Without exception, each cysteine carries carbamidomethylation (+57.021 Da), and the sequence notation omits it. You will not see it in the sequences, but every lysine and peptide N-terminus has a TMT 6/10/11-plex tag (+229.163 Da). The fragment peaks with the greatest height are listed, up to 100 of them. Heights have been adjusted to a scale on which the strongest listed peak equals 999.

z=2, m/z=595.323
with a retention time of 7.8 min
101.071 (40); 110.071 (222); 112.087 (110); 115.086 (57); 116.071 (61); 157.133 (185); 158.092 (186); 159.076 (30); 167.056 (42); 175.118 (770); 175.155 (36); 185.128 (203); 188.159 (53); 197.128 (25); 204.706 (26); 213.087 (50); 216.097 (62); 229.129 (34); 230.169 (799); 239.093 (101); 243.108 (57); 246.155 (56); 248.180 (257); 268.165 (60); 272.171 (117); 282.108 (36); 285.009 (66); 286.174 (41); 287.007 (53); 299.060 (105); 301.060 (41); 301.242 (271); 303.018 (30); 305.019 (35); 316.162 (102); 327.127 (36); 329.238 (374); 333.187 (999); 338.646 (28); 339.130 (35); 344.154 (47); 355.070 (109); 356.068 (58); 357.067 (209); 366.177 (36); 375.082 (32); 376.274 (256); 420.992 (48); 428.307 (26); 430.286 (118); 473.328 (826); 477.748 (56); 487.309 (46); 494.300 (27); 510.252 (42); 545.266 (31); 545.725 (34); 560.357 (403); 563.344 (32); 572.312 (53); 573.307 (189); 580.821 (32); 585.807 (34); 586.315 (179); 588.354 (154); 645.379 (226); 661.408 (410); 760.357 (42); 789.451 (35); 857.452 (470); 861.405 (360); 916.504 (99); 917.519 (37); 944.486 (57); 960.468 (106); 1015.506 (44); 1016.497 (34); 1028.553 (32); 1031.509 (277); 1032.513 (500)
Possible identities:
* VTGTGPDSAR [near certain, 99%]
Modifications: only the fixed ones | Molecular formula: C46[13C]4H85N14[15N]O18 | Theoretical neutral mass: 1188.6302 Da | Share of listed intensity explained: 50% | Cleavages seen: 8 of 9 | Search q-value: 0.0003 | Taxon: Qipengyuania flava | Residues the ladder does not order: P6-D7
Peak labels: y1+ (175.118); y2+ (246.155); y3+ (333.187); y5+ (545.266); y8+ (760.357); y9+ (861.405); b1+ (329.238); b2+ (430.286); b3+ (487.309); b4+ (588.354); b5+ (645.379); b7+ (857.452); b8+ (944.486); y1-NH3+ (158.092); y2-NH3+ (229.129); y3-NH3+ (316.162); a1+ (301.242); a4+ (560.357); p-H2O++ (586.315); int GTG (216.097); imm. R-NH3 (112.087); intact tag (230.169)

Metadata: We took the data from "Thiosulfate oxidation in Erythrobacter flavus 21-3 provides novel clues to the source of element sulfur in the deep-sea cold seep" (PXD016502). The sample is from Qipengyuania flava. The sample: strain: 21-3; genome: CP032228; material: cells; genotype: wild type; medium: 2216E marine broth in artificial seawater. Protein cleavage by trypsin. Mass spectrometer: Q Exactive Plus. Fragmentation method: HCD.